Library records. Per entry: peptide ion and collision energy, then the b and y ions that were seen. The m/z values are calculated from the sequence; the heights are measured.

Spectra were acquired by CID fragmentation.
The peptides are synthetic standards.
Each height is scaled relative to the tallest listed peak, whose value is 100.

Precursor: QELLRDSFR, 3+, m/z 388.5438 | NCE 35
161.597:1 <y_2^2>
175.119:6 <y_1>
205.113:1 <y_3^2>
258.108:3 <b_2>
320.692:6 <b_5^2>
322.187:8 <y_2>
340.677:100 <y_5^2>
371.193:12 <b_3>
378.206:2 <b_6^2>
397.219:45 <y_6^2>
409.219:8 <y_3>
453.761:37 <y_7^2>
484.277:1 <b_4>
495.256:2 <b_8^2>
518.283:7 <y_8^2>
524.246:10 <y_4>
640.378:1 <b_5>
755.405:1 <b_6>
793.432:1 <y_6>
906.516:1 <y_7>

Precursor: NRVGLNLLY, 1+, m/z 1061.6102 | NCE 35
295.165:1 <y_2>
370.220:6 <b_3>
408.249:1 <y_3>
427.241:3 <b_4>
522.292:2 <y_4>
540.325:10 <b_5>
635.376:1 <y_5>
654.368:27 <b_6>
692.398:1 <y_6>
767.452:36 <b_7>
791.466:4 <y_7>
880.536:100 <b_8>
947.567:12 <y_8>

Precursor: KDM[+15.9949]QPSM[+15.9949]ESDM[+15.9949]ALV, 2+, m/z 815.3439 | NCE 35
231.170:1 <y_2>
244.129:1 <b_2>
302.207:1 <y_3>
391.165:2 <b_3>
425.675:1 <b_7^2>
449.243:1 <y_4>
519.223:11 <b_4>
564.270:1 <y_5>
591.226:1 <b_10^2>
616.276:1 <b_5>
651.302:1 <y_6>
664.744:3 <b_11^2>
700.262:31 <b_12^2>
703.308:3 <b_6>
756.804:100 <b_13^2>
780.344:4 <y_7>
850.343:4 <b_7>
927.380:1 <y_8>
979.386:5 <b_8>
1014.412:1 <y_9>
1066.418:2 <b_9>
1111.465:14 <y_10>
1181.445:3 <b_10>
1239.523:1 <y_11>
1328.480:3 <b_11>
1386.559:1 <y_12>
1399.517:3 <b_12>
1501.585:1 <y_13>
1512.601:1 <b_13>

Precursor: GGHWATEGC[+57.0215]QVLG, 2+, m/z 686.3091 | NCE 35
252.109:1 <b_3>
288.192:2 <y_3>
370.162:1 <b_7^2>
416.250:2 <y_4>
438.188:2 <b_4>
478.688:1 <b_9^2>
509.226:6 <b_5>
542.717:9 <b_10^2>
576.281:4 <y_5>
592.251:86 <b_11^2>
610.273:7 <b_6>
629.288:5 <y_11^2>
633.302:6 <y_6>
648.793:100 <b_12^2>
739.316:8 <b_7>
762.345:5 <y_7>
796.337:2 <b_8>
863.393:6 <y_8>
934.430:2 <y_9>
956.368:4 <b_9>
1084.427:6 <b_10>
1120.509:2 <y_10>
1183.495:16 <b_11>
1257.568:1 <y_11>

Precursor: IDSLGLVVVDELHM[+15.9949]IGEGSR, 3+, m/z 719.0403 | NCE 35
224.611:1 <y_4^2>
229.118:8 <b_2>
262.151:2 <y_2>
316.150:7 <b_3>
319.172:3 <y_3>
383.182:14 <y_7^2>
429.234:6 <b_4>
448.215:4 <y_4>
451.711:6 <y_8^2>
486.256:7 <b_5>
505.237:13 <y_5>
508.253:10 <y_9^2>
572.774:18 <y_10^2>
599.340:16 <b_6>
618.321:12 <y_6>
630.288:22 <y_11^2>
679.822:24 <y_12^2>
695.882:17 <b_13^2>
698.408:17 <b_7>
729.356:35 <y_13^2>
765.356:6 <y_7>
778.891:73 <y_14^2>
797.477:5 <b_8>
825.942:9 <b_15^2>
835.433:34 <y_15^2>
854.453:4 <b_16^2>
863.943:100 <y_16^2>
896.545:8 <b_9>
902.415:9 <y_8>
918.974:5 <b_17^2>
920.485:15 <y_17^2>
947.485:6 <b_18^2>
964.001:92 <y_18^2>
1011.572:7 <b_10>
1015.499:3 <y_9>
1021.515:24 <y_19^2>
1140.615:3 <b_11>
1144.542:2 <y_10>
1253.699:1 <b_12>
1259.568:1 <y_11>
1358.637:1 <y_12>
1457.705:1 <y_13>
1556.774:1 <y_14>
1650.877:1 <b_15>

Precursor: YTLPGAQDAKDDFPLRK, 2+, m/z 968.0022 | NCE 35
303.214:1 <y_2>
378.202:1 <b_3>
416.298:1 <y_3>
475.255:1 <b_4>
513.351:8 <y_4>
523.269:1 <b_10^2>
532.277:12 <b_5>
545.306:1 <y_9^2>
580.783:1 <b_11^2>
603.314:1 <b_6>
638.296:1 <b_12^2>
660.419:48 <y_5>
666.849:1 <y_11^2>
702.367:1 <y_12^2>
731.372:3 <b_7>
760.357:1 <b_14^2>
775.446:20 <y_6>
779.405:100 <y_14^2>
816.899:1 <b_15^2>
835.947:23 <y_15^2>
846.399:6 <b_8>
886.471:3 <y_16^2>
890.473:11 <y_7>
894.949:12 <b_16^2>
917.436:2 <b_9>
1018.568:4 <y_8>
1045.531:5 <b_10>
1089.605:18 <y_9>
1160.558:13 <b_11>
1204.632:7 <y_10>
1275.585:30 <b_12>
1332.691:4 <y_11>
1403.728:2 <y_12>
1422.654:5 <b_13>
1460.749:3 <y_13>
1519.706:1 <b_14>
1557.802:10 <y_14>
1632.790:1 <b_15>
1670.886:1 <y_15>
1788.891:1 <b_16>

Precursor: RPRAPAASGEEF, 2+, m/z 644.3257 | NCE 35
254.161:34 <b_2>
295.129:2 <y_2>
325.198:2 <b_6^2>
360.717:6 <b_7^2>
404.233:5 <b_8^2>
410.262:6 <b_3>
424.171:4 <y_3>
432.744:9 <b_9^2>
481.193:6 <y_4>
481.299:6 <b_4>
497.265:79 <b_10^2>
561.786:100 <b_11^2>
566.275:1 <y_11^2>
568.225:3 <y_5>
578.352:1 <b_5>
639.262:1 <y_6>
649.389:1 <b_6>
710.299:1 <y_7>
720.426:2 <b_7>
807.352:11 <y_8>
807.458:11 <b_8>
864.480:1 <b_9>
878.389:10 <y_9>
993.522:2 <b_10>
1034.490:47 <y_10>
1122.565:1 <b_11>
1131.543:17 <y_11>

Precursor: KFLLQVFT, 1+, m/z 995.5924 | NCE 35
276.171:1 <b_2>
366.202:1 <y_3>
389.255:3 <b_3>
494.261:2 <y_4>
502.339:11 <b_4>
607.345:2 <y_5>
630.397:14 <b_5>
720.429:2 <y_6>
729.466:81 <b_6>
867.497:4 <y_7>
876.534:100 <b_7>

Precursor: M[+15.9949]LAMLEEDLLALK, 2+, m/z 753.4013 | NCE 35
260.197:6 <y_2>
261.127:31 <b_2>
331.234:18 <y_3>
332.164:50 <b_3>
336.718:1 <y_6^2>
401.239:1 <y_7^2>
444.318:13 <y_4>
463.204:22 <b_4>
522.303:1 <y_9^2>
557.402:10 <y_5>
576.288:26 <b_5>
623.342:4 <y_11^2>
672.429:16 <y_6>
679.884:1 <y_12^2>
705.331:13 <b_6>
801.472:36 <y_7>
834.374:6 <b_7>
930.514:98 <y_8>
949.401:6 <b_8>
1043.598:99 <y_9>
1062.485:11 <b_9>
1174.639:100 <y_10>
1175.569:69 <b_10>
1245.676:70 <y_11>
1246.606:51 <b_11>
1358.760:3 <y_12>
1359.690:14 <b_12>

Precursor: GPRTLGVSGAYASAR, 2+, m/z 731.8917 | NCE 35
246.156:2 <y_2>
311.183:13 <b_3>
333.188:3 <y_3>
341.206:1 <b_7^2>
348.177:1 <y_7^2>
404.225:8 <y_4>
412.230:6 <b_4>
413.233:2 <b_9^2>
441.227:1 <y_9^2>
448.751:5 <b_10^2>
525.314:5 <b_5>
526.280:2 <y_11^2>
530.283:4 <b_11^2>
567.289:7 <y_5>
576.804:1 <y_12^2>
582.336:3 <b_6>
609.317:3 <b_13^2>
638.326:6 <y_6>
644.836:3 <b_14^2>
654.855:24 <y_13^2>
681.404:19 <b_7>
695.347:34 <y_7>
703.381:14 <y_14^2>
768.436:10 <b_8>
782.379:78 <y_8>
825.458:6 <b_9>
881.448:23 <y_9>
896.495:33 <b_10>
938.469:100 <y_10>
1051.553:51 <y_11>
1059.558:24 <b_11>
1130.595:27 <b_12>
1152.601:81 <y_12>
1217.627:10 <b_13>
1288.664:34 <b_14>
1308.702:1 <y_13>

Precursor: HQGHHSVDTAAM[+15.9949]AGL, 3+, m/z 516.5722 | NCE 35
189.123:11 <y_2>
260.160:14 <y_3>
266.125:1 <b_2>
299.136:1 <b_5^2>
323.146:1 <b_3>
342.652:1 <b_6^2>
392.186:2 <b_7^2>
407.196:5 <y_4>
449.699:2 <b_8^2>
460.205:4 <b_4>
478.233:3 <y_5>
500.223:2 <b_9^2>
535.742:8 <b_10^2>
544.756:1 <y_11^2>
549.270:1 <y_6>
571.260:16 <b_11^2>
597.264:1 <b_5>
613.285:1 <y_12^2>
644.778:73 <b_12^2>
650.318:1 <y_7>
680.297:100 <b_13^2>
684.296:1 <b_6>
705.825:1 <y_14^2>
708.807:89 <b_14^2>
765.345:1 <y_8>
783.365:1 <b_7>
864.413:1 <y_9>
898.391:1 <b_8>
951.445:1 <y_10>
999.439:1 <b_9>
1070.476:1 <b_10>
1141.513:1 <b_11>

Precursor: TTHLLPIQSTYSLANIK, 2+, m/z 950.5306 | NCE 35
340.162:5 <b_3>
374.240:1 <y_3>
445.277:1 <y_4>
452.766:1 <b_8^2>
453.246:13 <b_4>
455.256:1 <y_8^2>
558.361:1 <y_5>
562.801:1 <y_10^2>
566.330:29 <b_5>
619.343:1 <y_11^2>
628.338:1 <b_11^2>
645.393:2 <y_6>
663.382:1 <b_6>
667.869:1 <y_12^2>
671.854:1 <b_12^2>
724.411:1 <y_13^2>
728.396:1 <b_13^2>
763.914:1 <b_14^2>
776.466:2 <b_7>
780.953:1 <y_14^2>
808.456:2 <y_7>
820.936:3 <b_15^2>
849.483:20 <y_15^2>
877.478:3 <b_16^2>
904.525:3 <b_8>
909.504:2 <y_8>
991.557:1 <b_9>
996.536:5 <y_9>
1092.605:1 <b_10>
1124.595:3 <y_10>
1237.679:2 <y_11>
1255.668:2 <b_11>
1334.731:100 <y_12>
1342.700:1 <b_12>
1447.816:17 <y_13>
1455.784:2 <b_13>
1526.821:2 <b_14>
1560.900:4 <y_14>
1640.864:1 <b_15>
1697.958:1 <y_15>
1753.948:1 <b_16>